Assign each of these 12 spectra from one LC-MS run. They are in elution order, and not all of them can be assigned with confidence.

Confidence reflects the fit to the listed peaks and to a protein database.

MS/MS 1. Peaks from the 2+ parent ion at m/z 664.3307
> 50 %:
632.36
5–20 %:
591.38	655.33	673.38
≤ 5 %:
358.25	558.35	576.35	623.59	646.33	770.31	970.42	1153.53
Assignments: {"970.42": "y8", "358.25": "b1", "558.35": "b3", "673.38": "b4", "1153.53": "b8"}
What it could be:
1. (tmt)-QAEN(deam)GM(ox)YIR (confidence 99%)
Calculated mass: 1326.6441 Da | Precursor mass error: +2.1 ppm

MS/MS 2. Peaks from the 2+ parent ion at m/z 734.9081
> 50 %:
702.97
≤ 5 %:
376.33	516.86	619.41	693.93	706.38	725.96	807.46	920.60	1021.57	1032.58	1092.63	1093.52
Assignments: {"376.33": "y1", "619.41": "y4"}
What it could be:
1. (tmt)-M(ox)ATLTSGGEK(tmt) (confidence 90%)
Calculated mass: 1467.8009 Da | Precursor mass error: +0.5 ppm

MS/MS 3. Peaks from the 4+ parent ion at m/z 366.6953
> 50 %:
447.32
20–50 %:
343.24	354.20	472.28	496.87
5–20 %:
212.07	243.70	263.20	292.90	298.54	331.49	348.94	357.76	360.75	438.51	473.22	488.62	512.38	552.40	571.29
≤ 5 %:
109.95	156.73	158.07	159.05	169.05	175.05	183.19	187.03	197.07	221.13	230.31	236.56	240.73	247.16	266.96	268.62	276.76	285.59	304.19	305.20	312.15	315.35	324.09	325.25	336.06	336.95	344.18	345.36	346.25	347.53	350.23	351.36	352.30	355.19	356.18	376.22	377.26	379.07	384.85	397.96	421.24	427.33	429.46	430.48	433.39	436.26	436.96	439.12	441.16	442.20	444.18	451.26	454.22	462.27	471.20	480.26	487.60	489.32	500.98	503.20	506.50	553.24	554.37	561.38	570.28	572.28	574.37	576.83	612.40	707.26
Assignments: {"175.05": "y1", "312.15": "y2", "441.16": "y3", "570.28": "y4", "354.20": "y5(2+)", "447.32": "y6(2+)", "298.54": "y6(3+)", "496.87": "y7(2+)", "331.49": "y7(3+)", "561.38": "y8(2+)", "343.24": "b1", "472.28": "b2", "571.29": "b3", "512.38": "b6(2+)", "576.83": "b7(2+)", "158.07": "y1-NH3", "552.40": "y8-H2O(2+)", "473.22": "b2 M+1", "572.28": "b3 M+1"}
What it could be:
1. (tmt)-IQ(deam)VWHEEHR (confidence 98%)
Calculated mass: 1462.7520 Da | Precursor mass error: +0.1 ppm

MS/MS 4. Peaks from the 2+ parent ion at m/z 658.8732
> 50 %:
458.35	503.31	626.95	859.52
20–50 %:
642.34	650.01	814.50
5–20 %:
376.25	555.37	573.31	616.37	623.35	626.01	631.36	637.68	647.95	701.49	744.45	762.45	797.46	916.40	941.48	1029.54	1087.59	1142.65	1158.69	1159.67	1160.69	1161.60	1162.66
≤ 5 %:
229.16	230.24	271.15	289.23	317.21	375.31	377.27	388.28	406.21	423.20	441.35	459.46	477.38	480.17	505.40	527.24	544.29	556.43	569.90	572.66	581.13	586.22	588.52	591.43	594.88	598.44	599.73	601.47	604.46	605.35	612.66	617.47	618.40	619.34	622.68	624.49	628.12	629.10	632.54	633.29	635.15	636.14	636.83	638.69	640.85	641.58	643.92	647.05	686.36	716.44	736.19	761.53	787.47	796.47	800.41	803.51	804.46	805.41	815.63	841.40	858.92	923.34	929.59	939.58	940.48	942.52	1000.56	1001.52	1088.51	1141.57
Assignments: {"458.35": "y4", "573.31": "y5", "686.36": "y6", "814.50": "y7", "929.59": "y8", "1000.56": "y9", "317.21": "b1", "388.28": "b2", "503.31": "b3", "631.36": "b4", "744.45": "b5", "859.52": "b6", "916.40": "b7", "1029.54": "b8", "1142.65": "b9", "441.35": "y4-NH3", "555.37": "y5-H2O", "796.47": "y7-H2O", "797.46": "y7-NH3", "841.40": "b6-H2O", "716.44": "a5", "650.01": "p-H2O(2+)", "459.46": "y4 M+1", "632.54": "b4 M+1", "815.63": "y7 M+1"}
What it could be:
1. (tmt)-SADQLN(deam)GLLR (confidence 99%)
Calculated mass: 1315.7299 Da | Precursor mass error: +1.5 ppm

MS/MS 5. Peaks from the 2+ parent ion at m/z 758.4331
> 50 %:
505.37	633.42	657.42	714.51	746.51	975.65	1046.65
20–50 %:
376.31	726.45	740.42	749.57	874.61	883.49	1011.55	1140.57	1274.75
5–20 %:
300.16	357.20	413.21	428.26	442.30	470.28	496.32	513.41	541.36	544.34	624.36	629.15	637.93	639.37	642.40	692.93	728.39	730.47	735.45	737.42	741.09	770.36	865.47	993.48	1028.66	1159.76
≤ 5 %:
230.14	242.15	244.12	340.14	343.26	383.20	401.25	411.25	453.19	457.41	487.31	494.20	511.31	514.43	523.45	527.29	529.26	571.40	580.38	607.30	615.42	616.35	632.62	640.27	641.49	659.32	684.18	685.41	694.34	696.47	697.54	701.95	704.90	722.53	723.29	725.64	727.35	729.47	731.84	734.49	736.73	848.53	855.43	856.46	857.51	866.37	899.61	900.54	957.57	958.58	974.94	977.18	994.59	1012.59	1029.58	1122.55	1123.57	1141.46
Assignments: {"376.31": "y1", "505.37": "y2", "633.42": "y3", "746.51": "y4", "874.61": "y5", "975.65": "y6", "1046.65": "y7", "1159.76": "y8", "1274.75": "y9", "637.93": "y9(2+)", "242.15": "b2", "357.20": "b3", "470.28": "b4", "541.36": "b5", "642.40": "b6", "770.36": "b7", "883.49": "b8", "1011.55": "b9", "1140.57": "b10", "487.31": "y2-H2O", "615.42": "y3-H2O", "616.35": "y3-NH3", "856.46": "y5-H2O", "857.51": "y5-NH3", "957.57": "y6-H2O", "958.58": "y6-NH3", "1028.66": "y7-H2O", "629.15": "y9-H2O(2+)", "340.14": "b3-NH3", "453.19": "b4-NH3", "624.36": "b6-H2O", "865.47": "b8-H2O", "1122.55": "b10-H2O", "442.30": "a4", "749.57": "p-H2O(2+)", "866.37": "b8-H2O M+1", "1012.59": "b9 M+1", "1141.46": "b10 M+1"}
What it could be:
1. LQDLATQLQEK(tmt) (confidence 99%)
Calculated mass: 1514.8507 Da | Precursor mass error: +0.6 ppm

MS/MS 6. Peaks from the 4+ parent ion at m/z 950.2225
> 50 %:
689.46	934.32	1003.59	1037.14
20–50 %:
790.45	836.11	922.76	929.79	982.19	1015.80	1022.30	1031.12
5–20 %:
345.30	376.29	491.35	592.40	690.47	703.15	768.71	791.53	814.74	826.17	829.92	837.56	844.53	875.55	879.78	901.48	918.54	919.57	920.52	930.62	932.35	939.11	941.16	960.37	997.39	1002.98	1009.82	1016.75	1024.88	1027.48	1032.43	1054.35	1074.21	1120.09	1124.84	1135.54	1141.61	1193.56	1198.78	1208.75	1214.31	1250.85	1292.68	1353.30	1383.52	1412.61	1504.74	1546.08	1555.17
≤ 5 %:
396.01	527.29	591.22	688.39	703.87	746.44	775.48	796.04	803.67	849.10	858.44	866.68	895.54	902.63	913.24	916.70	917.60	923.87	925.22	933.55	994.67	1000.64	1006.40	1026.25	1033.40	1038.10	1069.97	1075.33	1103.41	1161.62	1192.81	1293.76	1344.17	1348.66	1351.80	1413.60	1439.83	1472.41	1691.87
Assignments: {"376.29": "y1", "491.35": "y2", "592.40": "y3", "689.46": "y4", "345.30": "y4(2+)", "790.45": "y5", "919.57": "y6", "1161.62": "y8", "1292.68": "y9", "1024.88": "y14(2+)", "1074.21": "y15(2+)", "1124.84": "y16(2+)", "1250.85": "y18(2+)", "591.22": "b3", "1412.61": "b10", "875.55": "b13(2+)", "1054.35": "b14(2+)", "703.15": "b14(3+)", "768.71": "b16(3+)", "836.11": "b18(3+)", "879.78": "b19(3+)", "922.76": "b20(3+)", "1439.83": "b21(2+)", "960.37": "b21(3+)", "1003.59": "b22(3+)", "1037.14": "b23(3+)", "901.48": "y6-H2O", "690.47": "y4 M+1", "791.53": "y5 M+1", "902.63": "y6-H2O M+1", "920.52": "y6 M+1", "1293.76": "y9 M+1", "1413.60": "b10 M+1"}
What it could be:
1. (tmt)-M(ox)VDENC(cam)VGFDHTVK(tmt)PVSDMELETPTDK(tmt) with an M+1 precursor (confidence 15%)
2. (tmt)-M(ox)VDEN(deam)C(cam)VGFDHTVK(tmt)PVSDMELETPTDK(tmt) (confidence 10%)

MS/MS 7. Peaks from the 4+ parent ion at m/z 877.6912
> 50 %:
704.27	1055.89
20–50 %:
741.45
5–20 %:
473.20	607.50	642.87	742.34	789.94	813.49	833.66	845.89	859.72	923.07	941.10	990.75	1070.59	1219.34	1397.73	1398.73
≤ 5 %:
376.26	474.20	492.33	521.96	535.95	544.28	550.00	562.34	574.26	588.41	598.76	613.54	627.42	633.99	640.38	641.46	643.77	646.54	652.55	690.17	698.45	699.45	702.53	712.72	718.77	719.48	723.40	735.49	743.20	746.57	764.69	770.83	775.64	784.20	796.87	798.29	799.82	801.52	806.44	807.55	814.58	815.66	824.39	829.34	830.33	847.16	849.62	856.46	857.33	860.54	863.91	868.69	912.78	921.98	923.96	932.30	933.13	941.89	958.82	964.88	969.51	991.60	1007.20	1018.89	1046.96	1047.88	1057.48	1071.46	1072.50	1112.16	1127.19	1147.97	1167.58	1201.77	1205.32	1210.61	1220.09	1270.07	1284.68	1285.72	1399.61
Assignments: {"1007.20": "y16(2+)", "1055.89": "y17(2+)", "704.27": "y17(3+)", "640.38": "b4", "741.45": "b5", "969.51": "b7", "1284.68": "b10", "642.87": "b10(2+)", "1397.73": "b11", "723.40": "b5-H2O", "742.34": "b5 M+1", "1285.72": "b10 M+1", "1398.73": "b11 M+1"}
What it could be:
1. (tmt)-AEPLTPMEDALPPSLSGQAK(tmt)PEDSDC(cam)HR with an M+1 precursor (confidence 90%)
Calculated mass: 3505.7223 Da

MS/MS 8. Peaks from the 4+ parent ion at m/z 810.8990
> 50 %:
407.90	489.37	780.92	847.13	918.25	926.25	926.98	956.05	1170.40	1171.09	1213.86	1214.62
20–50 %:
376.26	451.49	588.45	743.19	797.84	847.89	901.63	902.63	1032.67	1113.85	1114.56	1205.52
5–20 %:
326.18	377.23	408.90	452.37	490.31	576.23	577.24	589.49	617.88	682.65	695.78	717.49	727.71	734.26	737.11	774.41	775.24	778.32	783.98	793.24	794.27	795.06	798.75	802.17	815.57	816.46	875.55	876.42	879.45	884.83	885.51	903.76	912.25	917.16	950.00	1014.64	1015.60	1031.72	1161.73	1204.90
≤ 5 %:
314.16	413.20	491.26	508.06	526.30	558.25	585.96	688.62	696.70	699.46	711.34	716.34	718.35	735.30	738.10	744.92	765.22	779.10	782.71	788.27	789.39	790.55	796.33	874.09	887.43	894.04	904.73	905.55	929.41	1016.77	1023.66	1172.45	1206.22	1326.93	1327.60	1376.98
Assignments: {"376.26": "y1", "489.37": "y2", "588.45": "y3", "717.49": "y4", "407.90": "y5(2+)", "901.63": "y6", "451.49": "y6(2+)", "1014.64": "y7", "695.78": "y10(2+)", "774.41": "y12(2+)", "847.13": "b13(2+)", "875.55": "b14(2+)", "926.25": "b15(2+)", "1113.85": "b18(2+)", "1170.40": "b19(2+)", "1213.86": "b20(2+)", "699.46": "y4-H2O", "917.16": "b15-H2O(2+) or y23(3+)", "490.31": "y2 M+1", "589.49": "y3 M+1", "718.35": "y4 M+1", "1015.60": "y7 M+1"}
What it could be:
1. (tmt)-M(ox)DETGMVHC(cam)DTAVGTPDYISPEVLK(tmt) with an M+1 precursor (confidence 60%)
2. (tmt)-MDETGM(ox)VHC(cam)DTAVGTPDYISPEVLK(tmt) with an M+1 precursor (confidence 35%)

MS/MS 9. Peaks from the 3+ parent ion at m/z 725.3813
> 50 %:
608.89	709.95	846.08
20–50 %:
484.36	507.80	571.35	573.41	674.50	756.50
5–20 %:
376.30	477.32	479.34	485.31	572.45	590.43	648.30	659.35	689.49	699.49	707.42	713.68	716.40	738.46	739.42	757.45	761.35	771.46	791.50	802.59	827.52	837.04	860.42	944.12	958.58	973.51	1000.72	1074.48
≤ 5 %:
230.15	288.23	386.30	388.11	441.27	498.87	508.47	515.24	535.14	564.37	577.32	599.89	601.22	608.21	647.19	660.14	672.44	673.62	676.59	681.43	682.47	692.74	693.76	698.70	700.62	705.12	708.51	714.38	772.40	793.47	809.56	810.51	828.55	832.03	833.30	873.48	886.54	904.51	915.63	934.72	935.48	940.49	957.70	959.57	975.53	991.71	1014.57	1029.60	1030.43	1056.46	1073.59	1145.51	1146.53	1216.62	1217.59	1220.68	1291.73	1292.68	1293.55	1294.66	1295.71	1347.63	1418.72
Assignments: {"288.23": "y2", "484.36": "y4", "571.35": "y5", "699.49": "y6", "756.50": "y7", "827.52": "y8", "958.58": "y9", "1029.60": "y10", "672.44": "b6", "771.46": "b7", "886.54": "b8", "957.70": "b9", "1014.57": "b10", "507.80": "b10(2+)", "1145.51": "b11", "1216.62": "b12", "608.89": "b12(2+)", "674.50": "b13(2+)", "1418.72": "b14", "709.95": "b14(2+)", "802.59": "b16(2+)", "846.08": "b17(2+)", "944.12": "b19(2+)", "1000.72": "b20(2+)", "682.47": "y6-NH3", "810.51": "y8-NH3", "441.27": "b3-H2O", "599.89": "b12-H2O(2+)", "793.47": "b16-H2O(2+)", "837.04": "b17-H2O(2+)", "573.41": "b11(2+) or a5", "738.46": "b15(2+) or y7-H2O", "485.31": "y4 M+1", "572.45": "y5 M+1", "673.62": "b6 M+1", "700.62": "y6 M+1", "757.45": "y7 M+1", "772.40": "b7 M+1", "828.55": "y8 M+1", "959.57": "y9 M+1", "1030.43": "y10 M+1", "1146.53": "b11 M+1"}
What it could be:
1. (tmt)-AASAAAVDAGMAMAGQSPVLR (confidence 99%)
Calculated mass: 2173.1186 Da | Precursor mass error: +1.6 ppm | Specificity: one end was not made by the enzyme

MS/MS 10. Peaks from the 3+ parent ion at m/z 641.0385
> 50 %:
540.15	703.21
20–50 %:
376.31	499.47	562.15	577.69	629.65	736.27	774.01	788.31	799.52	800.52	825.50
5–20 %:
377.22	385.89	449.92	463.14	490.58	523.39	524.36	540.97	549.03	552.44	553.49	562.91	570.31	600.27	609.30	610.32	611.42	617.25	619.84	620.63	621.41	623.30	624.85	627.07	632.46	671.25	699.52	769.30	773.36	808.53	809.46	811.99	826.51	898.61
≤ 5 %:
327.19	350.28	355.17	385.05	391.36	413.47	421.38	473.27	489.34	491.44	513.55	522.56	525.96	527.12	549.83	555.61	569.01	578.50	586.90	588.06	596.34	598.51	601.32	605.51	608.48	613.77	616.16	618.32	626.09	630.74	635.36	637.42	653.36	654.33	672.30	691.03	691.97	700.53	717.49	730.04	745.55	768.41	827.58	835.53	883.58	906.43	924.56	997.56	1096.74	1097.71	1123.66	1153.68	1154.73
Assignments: {"376.31": "y1", "523.39": "y2", "637.42": "y3", "768.41": "y4", "825.50": "y5", "924.56": "y6", "562.15": "y8(2+)", "799.52": "b5", "997.56": "b7", "499.47": "b7(2+)", "1096.74": "b8", "549.03": "b8(2+)", "1153.68": "b9", "577.69": "b9(2+)", "808.53": "y5-NH3", "490.58": "b7-H2O(2+)", "540.15": "b8-H2O(2+)", "377.22": "y1 M+1", "524.36": "y2 M+1", "1097.71": "b8 M+1"}
What it could be:
1. (tmt)-LQVTQPTVGMNFK(tmt) (confidence 99%)
Calculated mass: 1920.0908 Da | Precursor mass error: +1.5 ppm | Specificity: one end was not made by the enzyme

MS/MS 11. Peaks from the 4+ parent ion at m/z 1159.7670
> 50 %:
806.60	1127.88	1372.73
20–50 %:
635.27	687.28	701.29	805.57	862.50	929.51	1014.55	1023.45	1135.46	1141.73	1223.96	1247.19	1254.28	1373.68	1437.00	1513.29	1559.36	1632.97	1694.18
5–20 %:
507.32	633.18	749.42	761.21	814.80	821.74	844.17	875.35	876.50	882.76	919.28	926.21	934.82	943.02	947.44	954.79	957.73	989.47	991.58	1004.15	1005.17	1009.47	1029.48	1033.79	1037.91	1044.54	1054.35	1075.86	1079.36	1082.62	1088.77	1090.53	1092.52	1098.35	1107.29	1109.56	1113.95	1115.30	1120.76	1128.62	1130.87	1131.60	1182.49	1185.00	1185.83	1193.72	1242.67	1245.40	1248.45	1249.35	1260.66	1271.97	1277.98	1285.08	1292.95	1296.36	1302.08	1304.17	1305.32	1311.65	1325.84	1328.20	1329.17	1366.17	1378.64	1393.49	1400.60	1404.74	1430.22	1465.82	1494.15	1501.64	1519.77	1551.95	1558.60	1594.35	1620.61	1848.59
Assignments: none made
What it could be: no peptide assigned

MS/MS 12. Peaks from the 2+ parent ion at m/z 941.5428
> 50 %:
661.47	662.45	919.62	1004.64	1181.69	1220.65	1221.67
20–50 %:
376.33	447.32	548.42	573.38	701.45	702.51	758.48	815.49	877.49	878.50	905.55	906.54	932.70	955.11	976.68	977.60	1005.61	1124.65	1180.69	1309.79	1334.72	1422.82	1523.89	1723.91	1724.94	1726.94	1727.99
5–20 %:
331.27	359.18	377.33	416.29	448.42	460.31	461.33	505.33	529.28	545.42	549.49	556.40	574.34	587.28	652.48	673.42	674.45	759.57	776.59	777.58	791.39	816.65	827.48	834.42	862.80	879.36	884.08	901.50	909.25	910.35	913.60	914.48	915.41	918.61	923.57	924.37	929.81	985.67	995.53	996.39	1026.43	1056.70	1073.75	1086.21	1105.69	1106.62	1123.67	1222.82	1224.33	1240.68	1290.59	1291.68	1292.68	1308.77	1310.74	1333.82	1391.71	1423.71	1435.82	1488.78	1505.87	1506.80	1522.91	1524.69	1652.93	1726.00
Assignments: {"376.33": "y1", "447.32": "y2", "548.42": "y3", "661.47": "y4", "776.59": "y5", "877.49": "y6", "976.68": "y7", "1123.67": "y8", "1180.69": "y9", "1308.77": "y10", "1522.91": "y12", "359.18": "b1", "460.31": "b2", "573.38": "b3", "701.45": "b4", "758.48": "b5", "905.55": "b6", "1004.64": "b7", "1220.65": "b9", "1333.82": "b10", "556.40": "b3-NH3", "1488.78": "b12-NH3", "331.27": "a1", "545.42": "a3", "673.42": "a4", "377.33": "y1 M+1", "461.33": "b2 M+1", "549.49": "y3 M+1", "574.34": "b3 M+1", "1005.61": "b7 M+1"}
What it could be:
1. (tmt)-ETLQGFVTDITAK(tmt) with an M+1 precursor (confidence 99%)
Calculated mass: 1880.0661 Da

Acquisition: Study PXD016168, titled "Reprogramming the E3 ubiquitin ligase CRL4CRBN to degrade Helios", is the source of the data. The sample derives from Homo sapiens. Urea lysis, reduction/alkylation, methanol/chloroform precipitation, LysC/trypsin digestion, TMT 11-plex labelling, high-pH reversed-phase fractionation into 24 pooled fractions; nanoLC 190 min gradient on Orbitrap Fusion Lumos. Conditions of this sample: run type: fraction series; strain: Jurkat; material: cells; health: T-cell acute lymphoblastic leukemia cell line; time: 4 hours; tmt channels: vehicle (DMSO) x3, ALV1 1 µM, ALV2 1 µM; fraction: 7. Enzymatic digestion was performed using trypsin. The instrument in this experiment was Orbitrap Fusion Lumos; ions were fragmented by CID. Low-resolution MS/MS; allow 0.5 m/z on fragment masses.